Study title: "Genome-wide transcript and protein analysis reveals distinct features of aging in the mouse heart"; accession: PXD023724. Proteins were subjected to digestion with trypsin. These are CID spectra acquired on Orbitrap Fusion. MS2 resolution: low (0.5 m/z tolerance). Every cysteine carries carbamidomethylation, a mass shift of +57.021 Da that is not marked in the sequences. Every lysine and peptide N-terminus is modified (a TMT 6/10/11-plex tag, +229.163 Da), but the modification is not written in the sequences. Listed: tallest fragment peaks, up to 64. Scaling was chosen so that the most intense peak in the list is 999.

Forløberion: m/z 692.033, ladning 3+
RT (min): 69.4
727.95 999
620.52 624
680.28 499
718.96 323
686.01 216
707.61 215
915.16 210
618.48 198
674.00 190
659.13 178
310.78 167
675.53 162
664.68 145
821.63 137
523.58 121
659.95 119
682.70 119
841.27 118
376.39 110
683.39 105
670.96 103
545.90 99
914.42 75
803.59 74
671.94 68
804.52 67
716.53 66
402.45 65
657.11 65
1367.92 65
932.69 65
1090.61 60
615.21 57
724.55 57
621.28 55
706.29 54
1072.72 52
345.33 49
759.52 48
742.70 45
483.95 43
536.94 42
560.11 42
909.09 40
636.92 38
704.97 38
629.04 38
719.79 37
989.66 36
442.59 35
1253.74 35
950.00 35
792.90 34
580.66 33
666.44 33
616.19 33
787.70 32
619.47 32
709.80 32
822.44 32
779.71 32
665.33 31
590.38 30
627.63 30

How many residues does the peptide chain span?
Residues: 15.

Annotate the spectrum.
376.39 y1 +K; 523.58 y2 +F; 620.52 y3 +P; 310.78 y3^2; 707.61 y4 +S; 821.63 y5 +N; 680.28 y10^2; 716.53 b5; 932.69 b7 +SE; 989.66 b8 +G; 1090.61 b9 +T; 545.90 b9^2; 1253.74 b10 +Y; 1367.92 b11 +N; 727.95 b12^2 +S; 670.96 y10-H2O^2; 1072.72 b9-H2O; 536.94 b9-H2O^2; 618.48 b10-H2O^2; 675.53 b11-H2O^2; 718.96 b12-H2O^2; 841.27 b14-H2O^2; 822.44 y5+i

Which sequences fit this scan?
TGNITSEGTYNSPFK, probability 0.99

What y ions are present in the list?
y1, y2, y3, y4, y5 and y10.